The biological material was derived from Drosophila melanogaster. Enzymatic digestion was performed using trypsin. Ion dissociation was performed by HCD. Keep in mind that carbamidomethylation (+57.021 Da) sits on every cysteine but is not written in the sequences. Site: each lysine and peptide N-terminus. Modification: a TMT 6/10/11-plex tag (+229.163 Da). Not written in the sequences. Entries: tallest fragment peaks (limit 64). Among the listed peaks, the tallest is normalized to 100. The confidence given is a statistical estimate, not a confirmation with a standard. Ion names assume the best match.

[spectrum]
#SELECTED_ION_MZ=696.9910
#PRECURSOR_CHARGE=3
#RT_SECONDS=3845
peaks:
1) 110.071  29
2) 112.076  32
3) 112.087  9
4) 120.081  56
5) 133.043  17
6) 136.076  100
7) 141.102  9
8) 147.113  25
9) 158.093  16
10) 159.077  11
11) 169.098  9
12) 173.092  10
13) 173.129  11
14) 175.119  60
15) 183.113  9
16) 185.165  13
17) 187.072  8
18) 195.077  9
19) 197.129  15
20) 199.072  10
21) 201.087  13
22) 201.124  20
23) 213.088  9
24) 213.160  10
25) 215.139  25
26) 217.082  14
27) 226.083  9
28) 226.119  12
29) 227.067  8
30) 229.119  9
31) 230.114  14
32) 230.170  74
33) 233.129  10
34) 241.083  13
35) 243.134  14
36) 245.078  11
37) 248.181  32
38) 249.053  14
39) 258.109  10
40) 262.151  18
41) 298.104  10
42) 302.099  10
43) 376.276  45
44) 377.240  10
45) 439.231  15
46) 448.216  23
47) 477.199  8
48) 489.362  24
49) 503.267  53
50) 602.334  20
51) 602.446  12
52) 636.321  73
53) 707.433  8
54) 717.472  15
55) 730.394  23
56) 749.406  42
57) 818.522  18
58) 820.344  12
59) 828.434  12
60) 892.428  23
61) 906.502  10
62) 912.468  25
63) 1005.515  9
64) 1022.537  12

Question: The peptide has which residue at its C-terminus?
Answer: The residue is arginine (R).

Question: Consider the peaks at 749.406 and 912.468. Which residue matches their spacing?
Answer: Between the peaks lies a gap of 163.062, matching tyrosine (Y), for which the residue mass is 163.063.

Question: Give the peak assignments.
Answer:
175.119,y1 +R
262.151,y2 +S
448.216,y4 +GE
820.344,y7 +EQD
636.321,b3 +YQD
749.406,b4 +L
912.468,b5 +Y
158.093,y1-17
302.099,internal DGE
112.087,imm R-17
136.076,imm Y
230.170,whole tag

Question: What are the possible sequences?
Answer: {"YQDLYIEDEQDGESR": 0.99}

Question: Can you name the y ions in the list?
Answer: y1, y2, y4 and y7.

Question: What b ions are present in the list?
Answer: b3, b4 and b5.

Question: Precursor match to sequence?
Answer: The calculated m/z comes out at 696.9902, for an error of +1.2 ppm.

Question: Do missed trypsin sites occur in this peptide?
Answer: There are none.